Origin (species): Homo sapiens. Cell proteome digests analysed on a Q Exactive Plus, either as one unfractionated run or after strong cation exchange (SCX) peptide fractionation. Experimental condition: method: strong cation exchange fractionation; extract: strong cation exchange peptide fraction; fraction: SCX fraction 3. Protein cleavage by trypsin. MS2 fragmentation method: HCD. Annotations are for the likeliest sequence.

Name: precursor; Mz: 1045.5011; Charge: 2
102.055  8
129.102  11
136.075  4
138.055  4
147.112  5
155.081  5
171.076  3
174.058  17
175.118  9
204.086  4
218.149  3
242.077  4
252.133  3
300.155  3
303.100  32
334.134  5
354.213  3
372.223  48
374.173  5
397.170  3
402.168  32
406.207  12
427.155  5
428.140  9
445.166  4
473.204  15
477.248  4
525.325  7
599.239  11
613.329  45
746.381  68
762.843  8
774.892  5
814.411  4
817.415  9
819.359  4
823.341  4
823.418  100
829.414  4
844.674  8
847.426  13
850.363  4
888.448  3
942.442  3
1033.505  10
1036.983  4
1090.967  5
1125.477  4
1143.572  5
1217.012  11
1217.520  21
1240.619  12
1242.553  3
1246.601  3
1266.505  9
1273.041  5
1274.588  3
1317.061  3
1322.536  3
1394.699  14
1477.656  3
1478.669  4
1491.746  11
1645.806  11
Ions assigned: y1 = 147.112, y2 = 218.149, y4 = 372.223, y7 = 613.329, y9 = 817.415, y10 = 888.448, y13 = 1143.572, y14 = 1240.619, y16 = 1394.699, y17 = 1491.746, y17²⁺ = 746.381, y18²⁺ = 774.892, y19 = 1645.806, y19²⁺ = 823.418, b5 = 445.166, b7 = 599.239, b10 = 850.363, b17 = 1477.656, y1-H2O = 129.102, y4-H2O = 354.213, y19-H2O²⁺ = 814.411, b3-H2O = 242.077, b5-H2O = 427.155, b5-NH3 = 428.140, precursor-NH3²⁺ = 1036.983, internal PG = 155.081, internal PGP = 252.133, internal PGPPG = 406.207, b17 M+1 = 1478.669
Putative IDs:
1. GSDGQPGPPGPPGTAGFPGSPGAK (prob. 99%)
Mass error: +0.6 ppm
Taxon: Homo sapiens
Stretches of unproven order: G1-Q5, P9-G10, P12-T14, G16-F17, P18-S20, P21-G22